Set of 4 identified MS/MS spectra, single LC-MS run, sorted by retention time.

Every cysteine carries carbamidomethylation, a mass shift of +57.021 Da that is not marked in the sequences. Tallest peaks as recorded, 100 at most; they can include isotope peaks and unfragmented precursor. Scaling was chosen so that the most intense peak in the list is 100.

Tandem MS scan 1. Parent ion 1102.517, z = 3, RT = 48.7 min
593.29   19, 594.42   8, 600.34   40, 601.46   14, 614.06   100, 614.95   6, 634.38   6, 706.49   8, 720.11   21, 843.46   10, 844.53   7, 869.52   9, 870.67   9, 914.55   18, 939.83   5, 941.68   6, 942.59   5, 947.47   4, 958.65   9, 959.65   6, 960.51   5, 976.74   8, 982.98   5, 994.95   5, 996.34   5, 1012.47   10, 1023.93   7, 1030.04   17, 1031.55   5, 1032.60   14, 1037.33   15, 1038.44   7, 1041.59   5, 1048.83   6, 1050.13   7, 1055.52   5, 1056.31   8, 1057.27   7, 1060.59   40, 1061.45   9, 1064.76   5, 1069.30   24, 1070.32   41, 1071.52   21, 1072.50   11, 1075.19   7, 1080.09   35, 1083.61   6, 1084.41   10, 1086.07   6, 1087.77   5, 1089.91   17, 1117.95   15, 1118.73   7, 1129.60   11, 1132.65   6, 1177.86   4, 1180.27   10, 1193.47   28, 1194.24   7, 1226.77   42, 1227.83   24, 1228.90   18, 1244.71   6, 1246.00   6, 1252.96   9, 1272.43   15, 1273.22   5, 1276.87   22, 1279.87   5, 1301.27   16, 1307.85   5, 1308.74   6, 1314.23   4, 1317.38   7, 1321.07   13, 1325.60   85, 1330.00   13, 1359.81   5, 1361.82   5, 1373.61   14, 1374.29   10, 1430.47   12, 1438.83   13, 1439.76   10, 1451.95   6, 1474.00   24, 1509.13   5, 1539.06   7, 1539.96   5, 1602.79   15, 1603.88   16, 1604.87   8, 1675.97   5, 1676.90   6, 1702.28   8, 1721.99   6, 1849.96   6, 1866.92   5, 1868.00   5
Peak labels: 593.29 [y(5)], 706.49 [y(6)], 869.52 [y(7)], 1032.60 [y(8)], 1226.77 [y(10)], 614.06 [y(10)^2], 1438.83 [y(12)], 720.11 [y(12)^2], 1012.47 [y(18)^2], 1056.31 [y(19)^2], 1193.47 [y(22)^2], 1272.43 [y(24)^2], 1330.00 [y(25)^2], 1373.61 [y(26)^2], 1430.47 [y(27)^2], 1080.09 [b(23)-18^2], 1325.60 [a(15)], 1129.60 [y(9) or y(20)^2], 1474.00 [y(28)^2 or b(29)^2], 594.42 [y(5) 13C], 1227.83 [y(10) 13C], 1439.76 [y(12) 13C]
Peptide call: ISSASNSDSAGAFSAN[Deamidated]GTQLPDPPYYLPHSPR
Confidence: good, 85%
Runners-up: ISSASNSDSAGAFSANGTQ[Deamidated]LPDPPYYLPHSPR (speculative, 10%)
The site of the modification is ambiguous.
Monoisotopic mass: 3304.5273 Da
Intensity explained: 41%
Observed mass: 3304.529 Da

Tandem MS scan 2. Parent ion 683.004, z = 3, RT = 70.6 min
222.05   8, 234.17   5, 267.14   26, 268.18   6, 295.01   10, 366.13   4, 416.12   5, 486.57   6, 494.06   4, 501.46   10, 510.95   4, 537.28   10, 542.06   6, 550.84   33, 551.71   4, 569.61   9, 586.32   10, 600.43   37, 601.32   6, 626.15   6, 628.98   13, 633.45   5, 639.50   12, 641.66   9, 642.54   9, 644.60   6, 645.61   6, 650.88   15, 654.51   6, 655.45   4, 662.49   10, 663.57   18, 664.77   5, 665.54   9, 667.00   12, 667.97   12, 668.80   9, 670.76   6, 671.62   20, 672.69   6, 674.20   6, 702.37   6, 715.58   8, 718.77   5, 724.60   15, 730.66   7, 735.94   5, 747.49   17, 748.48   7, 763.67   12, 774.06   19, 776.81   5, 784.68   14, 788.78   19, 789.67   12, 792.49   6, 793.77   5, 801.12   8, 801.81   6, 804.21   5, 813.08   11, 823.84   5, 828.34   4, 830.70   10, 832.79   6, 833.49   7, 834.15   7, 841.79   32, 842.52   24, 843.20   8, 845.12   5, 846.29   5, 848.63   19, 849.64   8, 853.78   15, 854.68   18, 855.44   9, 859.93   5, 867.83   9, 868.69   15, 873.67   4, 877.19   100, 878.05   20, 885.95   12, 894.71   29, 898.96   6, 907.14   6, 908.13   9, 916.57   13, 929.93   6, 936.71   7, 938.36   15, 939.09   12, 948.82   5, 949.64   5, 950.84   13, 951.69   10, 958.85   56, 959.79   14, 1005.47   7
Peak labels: 501.46 [y(4)], 600.43 [y(5)], 747.49 [y(6)], 848.63 [y(7)], 663.57 [y(11)^2], 784.68 [y(13)^2], 841.79 [y(14)^2], 877.19 [y(15)^2], 958.85 [y(16)^2], 295.01 [b(2)], 366.13 [b(3)], 550.84 [b(9)^2], 650.88 [b(11)^2], 724.60 [b(12)^2], 774.06 [b(13)^2], 894.71 [b(15)^2], 267.14 [a(2)], 601.32 [y(5) 13C], 748.48 [y(6) 13C], 849.64 [y(7) 13C]
Peptide call: MYANIEPNEVTFVLQLK and a potassium ion in place of a proton (+37.956 Da), position not fixed by the fragments
Confidence: good, 90%
Observed mass: 2045.990 Da

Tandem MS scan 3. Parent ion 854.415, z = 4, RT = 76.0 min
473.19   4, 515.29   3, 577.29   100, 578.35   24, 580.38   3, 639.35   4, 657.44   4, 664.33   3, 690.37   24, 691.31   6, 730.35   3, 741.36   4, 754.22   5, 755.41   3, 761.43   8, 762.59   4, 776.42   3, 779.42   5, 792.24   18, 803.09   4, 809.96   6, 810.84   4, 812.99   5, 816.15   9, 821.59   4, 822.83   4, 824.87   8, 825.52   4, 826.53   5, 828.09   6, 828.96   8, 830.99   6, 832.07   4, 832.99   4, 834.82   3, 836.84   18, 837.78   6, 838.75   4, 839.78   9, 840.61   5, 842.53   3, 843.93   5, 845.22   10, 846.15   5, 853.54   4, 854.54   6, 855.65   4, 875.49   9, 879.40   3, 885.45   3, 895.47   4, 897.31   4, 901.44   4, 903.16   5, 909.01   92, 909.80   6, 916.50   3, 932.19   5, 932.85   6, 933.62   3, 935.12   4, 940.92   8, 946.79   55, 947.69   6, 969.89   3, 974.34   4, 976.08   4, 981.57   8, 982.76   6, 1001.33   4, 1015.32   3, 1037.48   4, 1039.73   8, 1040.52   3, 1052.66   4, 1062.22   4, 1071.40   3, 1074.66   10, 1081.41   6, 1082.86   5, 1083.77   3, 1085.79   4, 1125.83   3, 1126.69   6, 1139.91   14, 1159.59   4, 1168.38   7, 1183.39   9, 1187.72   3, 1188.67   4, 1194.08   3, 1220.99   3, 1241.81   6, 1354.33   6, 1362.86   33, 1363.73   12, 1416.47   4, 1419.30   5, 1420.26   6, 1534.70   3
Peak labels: 577.29 [y(5)], 690.37 [y(6)], 761.43 [y(7)], 875.49 [y(8)], 473.19 [b(4)], 730.35 [b(6)], 1416.47 [b(12)], 1139.91 [b(19)^2], 1362.86 [b(24)^2], 578.35 [y(5) 13C], 691.31 [y(6) 13C], 762.59 [y(7) 13C]
Peptide call: MDLIQEEEEEAVLDRYNSLGFGNAIPFSAR with an M+1 precursor
Confidence: good, 85%
Monoisotopic mass: 3412.6245 Da
Intensity explained: 28%
Observed mass: 3413.631 Da (M+1 peak)

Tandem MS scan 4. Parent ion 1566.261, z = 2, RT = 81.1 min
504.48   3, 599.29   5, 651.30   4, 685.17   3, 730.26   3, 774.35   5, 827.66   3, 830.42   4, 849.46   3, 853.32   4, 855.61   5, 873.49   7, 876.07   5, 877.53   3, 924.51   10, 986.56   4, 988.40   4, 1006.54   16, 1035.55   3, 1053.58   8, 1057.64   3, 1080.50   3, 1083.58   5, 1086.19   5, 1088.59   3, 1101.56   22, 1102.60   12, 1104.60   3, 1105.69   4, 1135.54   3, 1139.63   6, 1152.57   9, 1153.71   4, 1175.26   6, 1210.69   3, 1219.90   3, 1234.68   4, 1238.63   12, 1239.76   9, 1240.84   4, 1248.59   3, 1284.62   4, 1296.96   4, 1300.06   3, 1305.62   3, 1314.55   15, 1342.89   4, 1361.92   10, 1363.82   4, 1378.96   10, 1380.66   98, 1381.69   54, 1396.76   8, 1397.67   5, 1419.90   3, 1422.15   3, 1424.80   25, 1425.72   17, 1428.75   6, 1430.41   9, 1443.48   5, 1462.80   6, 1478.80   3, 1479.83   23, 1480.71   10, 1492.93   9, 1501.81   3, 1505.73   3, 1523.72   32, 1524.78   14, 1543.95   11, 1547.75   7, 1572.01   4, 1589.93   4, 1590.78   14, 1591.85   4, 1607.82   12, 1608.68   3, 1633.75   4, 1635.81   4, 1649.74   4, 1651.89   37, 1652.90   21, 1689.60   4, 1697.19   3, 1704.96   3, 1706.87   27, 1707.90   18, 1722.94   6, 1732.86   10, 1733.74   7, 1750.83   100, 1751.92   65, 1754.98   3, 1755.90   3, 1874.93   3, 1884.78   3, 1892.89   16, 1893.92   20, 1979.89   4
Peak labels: 651.30 [y(5)], 853.32 [y(7)], 924.51 [y(8)], 1053.58 [y(9)], 1152.57 [y(10)], 1380.66 [y(12)], 1479.83 [y(13)], 1607.82 [y(14)], 1706.87 [y(15)], 1892.89 [y(16)], 1361.92 [y(23)^2], 1430.41 [y(24)^2], 774.35 [b(7)], 873.49 [b(8)], 986.56 [b(9)], 1101.56 [b(10)], 1238.63 [b(11)], 1424.80 [b(12)], 1523.72 [b(13)], 1651.89 [b(14)], 1750.83 [b(15)], 1378.96 [b(24)^2], 1492.93 [b(26)^2], 1035.55 [y(9)-18], 1135.54 [y(10)-17], 1462.80 [y(13)-17], 1590.78 [y(14)-17], 1874.93 [y(16)-18], 1006.54 [y(17)-18^2], 1083.58 [b(10)-18], 1505.73 [b(13)-18], 1633.75 [b(14)-18], 1732.86 [b(15)-18], 1210.69 [a(11)], 1396.76 [a(12)], 1722.94 [a(15)], 1102.60 [b(10) 13C], 1153.71 [y(10) 13C], 1239.76 [b(11) 13C], 1381.69 [y(12) 13C], 1425.72 [b(12) 13C], 1480.71 [y(13) 13C], 1524.78 [b(13) 13C], 1591.85 [y(14)-17 13C], 1608.68 [y(14) 13C], 1652.90 [b(14) 13C], 1707.90 [y(15) 13C], 1733.74 [b(15)-18 13C], 1751.92 [b(15) 13C], 1893.92 [y(16) 13C]
Peptide call: TGIHYSDVLDHWVQVPMVEAAMFEVEK with an M+1 precursor
Confidence: firm, 99%
Monoisotopic mass: 3129.4940 Da
Intensity explained: 80%
Observed mass: 3130.507 Da (M+1 peak)

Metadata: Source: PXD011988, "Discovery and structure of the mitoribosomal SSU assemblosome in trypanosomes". The sample material stems from Trypanosoma brucei brucei TREU927. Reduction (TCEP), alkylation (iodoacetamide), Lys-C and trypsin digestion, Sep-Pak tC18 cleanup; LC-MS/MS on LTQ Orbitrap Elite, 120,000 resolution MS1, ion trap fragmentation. Recorded for this sample: strain: TREU927; material: affinity-purified mitoribosomal small subunit assembly intermediate. The proteins had been digested by trypsin. Instrument of acquisition: LTQ Orbitrap Elite. Fragments were measured at unit resolution, so match them within 0.5 m/z.